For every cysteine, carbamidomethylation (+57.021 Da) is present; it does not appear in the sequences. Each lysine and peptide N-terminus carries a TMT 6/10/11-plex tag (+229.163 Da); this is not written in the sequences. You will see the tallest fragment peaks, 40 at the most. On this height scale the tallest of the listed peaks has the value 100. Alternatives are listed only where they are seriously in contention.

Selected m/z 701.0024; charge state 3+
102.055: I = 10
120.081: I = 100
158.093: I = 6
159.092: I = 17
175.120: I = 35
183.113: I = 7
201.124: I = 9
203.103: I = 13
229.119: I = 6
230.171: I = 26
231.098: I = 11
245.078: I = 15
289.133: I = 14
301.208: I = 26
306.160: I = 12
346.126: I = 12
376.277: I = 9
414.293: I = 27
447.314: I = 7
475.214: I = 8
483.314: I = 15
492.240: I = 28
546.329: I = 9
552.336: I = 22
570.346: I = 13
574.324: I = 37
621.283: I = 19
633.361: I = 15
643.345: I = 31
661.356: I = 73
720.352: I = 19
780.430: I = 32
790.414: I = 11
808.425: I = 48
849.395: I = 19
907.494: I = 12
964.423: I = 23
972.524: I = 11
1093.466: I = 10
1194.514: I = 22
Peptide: ALCSFVTEDEVEWMR (secure)
Modified residues: only the fixed ones
Elemental formula: C89[13C]4H142N21[15N]O29S2
Precursor mass error: -0.3 ppm
Explained intensity: 91%
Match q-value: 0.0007
From protein: Small ribosomal subunit protein uS9m (MRPS9, P82933)
Position in protein: 351-365
Taxon: Homo sapiens
Residues whose order the peaks leave open: none
Explained peaks:
- 102.055: imm(E)
- 120.081: imm(F)
- 158.093: y1-NH3
- 159.092: imm(W)
- 175.120: y1
- 183.113: internal VT-H2O
- 201.124: internal VT
- 203.103: internal TE-CO
- 229.119: internal EV
- 230.171: intact tag
- 231.098: internal TE
- 245.078: internal ED
- 289.133: y2-NH3
- 301.208: b1
- 306.160: y2
- 346.126: internal TED
- 414.293: b2
- 475.214: y3-NH3
- 492.240: y3
- 546.329: a3
- 574.324: b3
- 621.283: y4
- 633.361: a4
- 643.345: b4-H2O
- 661.356: b4
- 720.352: y5
- 780.430: a5
- 790.414: b5-H2O
- 808.425: b5
- 849.395: y6
- 907.494: b6
- 964.423: y7
- 1093.466: y8
- 1194.514: y9

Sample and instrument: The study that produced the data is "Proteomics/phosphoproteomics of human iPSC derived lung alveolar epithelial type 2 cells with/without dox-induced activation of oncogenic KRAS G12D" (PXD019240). The biological material was derived from Homo sapiens. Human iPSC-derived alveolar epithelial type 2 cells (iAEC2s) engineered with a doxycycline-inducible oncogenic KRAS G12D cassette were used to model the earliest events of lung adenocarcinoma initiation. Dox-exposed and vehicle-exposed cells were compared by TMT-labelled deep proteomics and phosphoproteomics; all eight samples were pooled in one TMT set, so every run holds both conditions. Conditions of this sample: strain: iPSC line with NKX2-1 GFP and SFTPC tdTomato reporters; material: iPSC-derived alveolar epithelial type 2 cells; genotype: doxycycline-inducible KRAS G12D in AAVS1; extract: whole proteome; tmt mix: doxycycline vs vehicle. Digestion was done with trypsin. The peptides were measured on Q Exactive HF-X. Peaks come from MaxQuant's processed lists, in which most multiply charged fragments are given as 1+.